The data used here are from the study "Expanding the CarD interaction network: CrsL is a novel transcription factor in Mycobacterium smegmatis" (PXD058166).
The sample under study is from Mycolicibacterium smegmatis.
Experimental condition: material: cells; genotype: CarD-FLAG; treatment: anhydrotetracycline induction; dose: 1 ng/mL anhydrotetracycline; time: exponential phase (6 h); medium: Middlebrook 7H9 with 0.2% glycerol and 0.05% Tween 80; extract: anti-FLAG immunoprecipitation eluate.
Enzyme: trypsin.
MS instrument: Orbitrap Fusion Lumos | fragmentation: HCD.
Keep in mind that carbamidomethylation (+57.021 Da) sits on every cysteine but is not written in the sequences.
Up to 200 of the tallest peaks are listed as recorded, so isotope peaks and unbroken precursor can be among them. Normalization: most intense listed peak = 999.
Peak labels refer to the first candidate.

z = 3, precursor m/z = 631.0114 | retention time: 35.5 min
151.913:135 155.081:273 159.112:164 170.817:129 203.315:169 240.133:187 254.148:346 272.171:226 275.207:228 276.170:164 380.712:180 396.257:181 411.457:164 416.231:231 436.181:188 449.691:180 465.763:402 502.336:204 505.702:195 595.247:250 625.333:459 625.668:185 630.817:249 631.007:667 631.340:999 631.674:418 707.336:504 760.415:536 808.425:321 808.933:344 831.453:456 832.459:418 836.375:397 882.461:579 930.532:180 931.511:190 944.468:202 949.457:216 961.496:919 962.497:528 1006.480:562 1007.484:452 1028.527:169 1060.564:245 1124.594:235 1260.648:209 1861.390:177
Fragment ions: 631.34 [parent³⁺ 13C], 961.50 [b8], 631.01 [parent³⁺], 760.42 [y6], 962.50 [b8 13C], 625.33 [parent-NH3³⁺], 831.45 [y7], 631.67 [parent³⁺ 13C2], 832.46 [y7 13C], 465.76 [y8²⁺], 808.93 [y14²⁺ 13C], 808.43 [y14²⁺], 1060.56 [b9], 416.23 [y7²⁺], 275.21 [y2], 1260.65 [y11], 502.34 [b4], 944.47 [b8-NH3], 625.67 [parent-NH3³⁺ 13C], 380.71 [y6²⁺], 930.53 [y8], 1028.53 [y9-NH3], 276.17 [b2]
Candidate: KFLLENTDVANEIEKK (probable)
Matched intensity: 58% | Cleavages seen: 7 of 15 | Source protein: Protein RecA (recA, Q59560) | Protein's organism: Mycolicibacterium smegmatis | Order not fixed by the main ion series: K1-F2, N6-D8, N11-E14